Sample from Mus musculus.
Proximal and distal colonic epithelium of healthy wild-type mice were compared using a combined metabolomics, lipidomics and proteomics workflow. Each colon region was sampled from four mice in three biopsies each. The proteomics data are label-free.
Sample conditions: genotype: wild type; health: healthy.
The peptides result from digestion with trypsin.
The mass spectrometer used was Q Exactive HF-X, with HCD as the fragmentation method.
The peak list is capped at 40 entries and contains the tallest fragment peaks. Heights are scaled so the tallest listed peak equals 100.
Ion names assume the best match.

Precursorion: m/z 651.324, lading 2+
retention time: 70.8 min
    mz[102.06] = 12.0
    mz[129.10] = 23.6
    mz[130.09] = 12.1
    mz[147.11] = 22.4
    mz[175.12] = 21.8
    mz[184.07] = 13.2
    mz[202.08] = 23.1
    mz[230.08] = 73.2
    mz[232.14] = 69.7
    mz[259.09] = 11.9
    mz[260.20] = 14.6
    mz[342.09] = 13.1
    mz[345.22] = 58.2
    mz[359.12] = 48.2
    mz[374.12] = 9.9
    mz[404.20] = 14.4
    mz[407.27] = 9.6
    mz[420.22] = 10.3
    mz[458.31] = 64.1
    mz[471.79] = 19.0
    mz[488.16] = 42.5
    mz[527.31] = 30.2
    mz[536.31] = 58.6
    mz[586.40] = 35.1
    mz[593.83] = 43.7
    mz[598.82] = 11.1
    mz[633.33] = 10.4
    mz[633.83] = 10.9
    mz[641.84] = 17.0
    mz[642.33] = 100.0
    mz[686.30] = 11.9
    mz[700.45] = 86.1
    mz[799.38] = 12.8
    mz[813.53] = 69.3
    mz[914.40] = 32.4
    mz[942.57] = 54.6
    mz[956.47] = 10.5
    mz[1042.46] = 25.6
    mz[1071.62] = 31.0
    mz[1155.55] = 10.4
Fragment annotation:
y1	147.11
y2	260.20
b6	686.30
b7	799.38
b8	914.40
b9	1042.46
b10	1155.55
y1-H2O	129.10
y1-NH3	130.09
parent-H2O²⁺	642.33
imm E	102.06
Leading candidate: [Gln->pyro-Glu]-QRMESALDQLK
Posterior probability: 0.90
Also possible: n/a
Modifications: cyclisation to pyroglutamate on the N-terminus
Formula: C54H92N16O19S
Theoretical neutral mass: 1300.6445 Da
Matched intensity: 22%
Backbone bonds with an ion: 5 of 10
Organism: Mus musculus
Observed mass: 1300.633 Da
Residues the ladder does not order: Q1-A6
Likely interfering peptide: NDEELNKLLGR (2+), giving y1 175.12, b2 230.08, y2 232.14, y3 345.22, b3 359.12, y4 458.31, b4 488.16, y5 586.40, y6 700.45, y7 813.53, y8 942.57, b8 956.47, y9 1071.62